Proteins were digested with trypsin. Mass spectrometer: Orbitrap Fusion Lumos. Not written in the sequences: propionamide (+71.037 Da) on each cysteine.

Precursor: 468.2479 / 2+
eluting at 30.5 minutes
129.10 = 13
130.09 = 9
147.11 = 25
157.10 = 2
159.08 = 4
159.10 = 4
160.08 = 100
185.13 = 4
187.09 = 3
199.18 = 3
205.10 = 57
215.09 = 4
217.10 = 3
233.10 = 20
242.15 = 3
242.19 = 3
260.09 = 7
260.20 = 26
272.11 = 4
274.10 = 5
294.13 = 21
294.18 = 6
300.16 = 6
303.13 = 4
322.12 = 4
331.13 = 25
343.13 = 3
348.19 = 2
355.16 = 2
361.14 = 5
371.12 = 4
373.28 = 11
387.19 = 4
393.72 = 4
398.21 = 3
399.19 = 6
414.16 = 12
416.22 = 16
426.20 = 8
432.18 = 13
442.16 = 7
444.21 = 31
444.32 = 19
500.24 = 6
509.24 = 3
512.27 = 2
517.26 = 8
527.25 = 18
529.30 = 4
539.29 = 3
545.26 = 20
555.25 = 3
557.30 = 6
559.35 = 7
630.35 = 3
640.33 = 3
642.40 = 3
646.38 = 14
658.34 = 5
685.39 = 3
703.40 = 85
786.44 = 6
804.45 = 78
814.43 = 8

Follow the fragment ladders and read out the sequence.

Precursor: m/z 468.2479; charge: 2+; neutral mass: 934.481 Da.

The y-ion series, read from the C-terminus, with a start of 19.018 (water plus a proton):
y1 147.11: +128.09 = K
y2 260.20: +113.09 = L/I
y3 373.28: +113.08 = L/I
y4 444.32: +71.04 = A
y5 559.35: +115.03 = D
y6 646.38: +87.03 = S
y7 703.40: +57.02 = G
y8 804.45: +101.05 = T
The whole peptide (MH+) lies 131.04 above the last y ion, matching M

Sequence matched: MTGSDALIK (theoretical mass 934.479 Da). Caveat: nothing in these steps tells L from I.

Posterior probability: 0.99
Ions assigned: y1-H2O (129.10), y1-NH3 (130.09), y1 (147.11), TG internal (159.08), AL internal (185.13), a2 (205.10), b2-H2O (215.09), b2 (233.10), y2-H2O (242.19), GSD internal (260.09), y2 (260.20), b3-H2O (272.11), SDA internal (274.10), DAL internal (300.16), GSDA internal (331.13), TGSD internal (361.14), y3 (373.28), SDAL internal (387.19), y8-H2O(2+) (393.72), y4 (444.32), y5 (559.35), y6 (646.38), y7-H2O (685.39), y7 (703.40), y8-H2O (786.44), y8 (804.45)